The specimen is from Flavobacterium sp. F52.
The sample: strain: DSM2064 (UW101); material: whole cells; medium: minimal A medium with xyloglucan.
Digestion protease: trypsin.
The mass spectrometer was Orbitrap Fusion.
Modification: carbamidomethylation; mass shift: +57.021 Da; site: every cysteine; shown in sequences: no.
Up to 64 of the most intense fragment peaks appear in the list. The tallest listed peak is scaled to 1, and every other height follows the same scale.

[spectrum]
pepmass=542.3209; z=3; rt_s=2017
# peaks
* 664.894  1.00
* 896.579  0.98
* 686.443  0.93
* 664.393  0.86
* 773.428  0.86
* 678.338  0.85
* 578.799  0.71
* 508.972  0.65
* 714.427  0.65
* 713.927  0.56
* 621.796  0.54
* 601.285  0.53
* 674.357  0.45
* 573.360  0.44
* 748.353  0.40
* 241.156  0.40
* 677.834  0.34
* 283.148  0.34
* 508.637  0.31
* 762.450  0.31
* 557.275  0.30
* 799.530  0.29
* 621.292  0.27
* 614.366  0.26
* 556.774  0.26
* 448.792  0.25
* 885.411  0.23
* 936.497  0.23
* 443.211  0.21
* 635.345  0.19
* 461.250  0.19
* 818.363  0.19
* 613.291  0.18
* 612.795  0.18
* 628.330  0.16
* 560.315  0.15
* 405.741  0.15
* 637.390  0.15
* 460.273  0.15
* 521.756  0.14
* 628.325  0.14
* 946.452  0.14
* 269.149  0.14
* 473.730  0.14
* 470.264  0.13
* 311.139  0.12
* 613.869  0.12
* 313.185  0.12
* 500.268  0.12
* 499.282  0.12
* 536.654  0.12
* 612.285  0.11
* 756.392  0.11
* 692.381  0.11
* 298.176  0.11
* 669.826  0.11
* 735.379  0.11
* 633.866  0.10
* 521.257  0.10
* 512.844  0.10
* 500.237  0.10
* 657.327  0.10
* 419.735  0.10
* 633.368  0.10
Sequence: TPVTSDKPIILEAIK [high]
PTMs: none; Molecular formula: C74H129N17O23; Calculated monoisotopic mass: 1623.9447 Da; Share of listed intensity explained: 44%; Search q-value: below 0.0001; Observed mass: 1623.941 Da; Order taken from the database: S5-D6, E12-K15
Explained peaks: 298.176 b3, 448.792 y8++, 460.273 y4, 461.250 b9-H2O++, 470.264 b9++, 500.237 internal PVTSD, 508.637 y14+++, 512.844 y9++, 536.654 parent-NH3+++, 573.360 y5, 601.285 b6, 613.869 y11++, 628.330 internal PVTSDK, 637.390 internal PIILEA, 664.393 y12++, 664.894 y12++ iso1, 686.443 y6, 713.927 y13++, 714.427 y13++ iso1, 762.450 y14++, 799.530 y7, 896.579 y8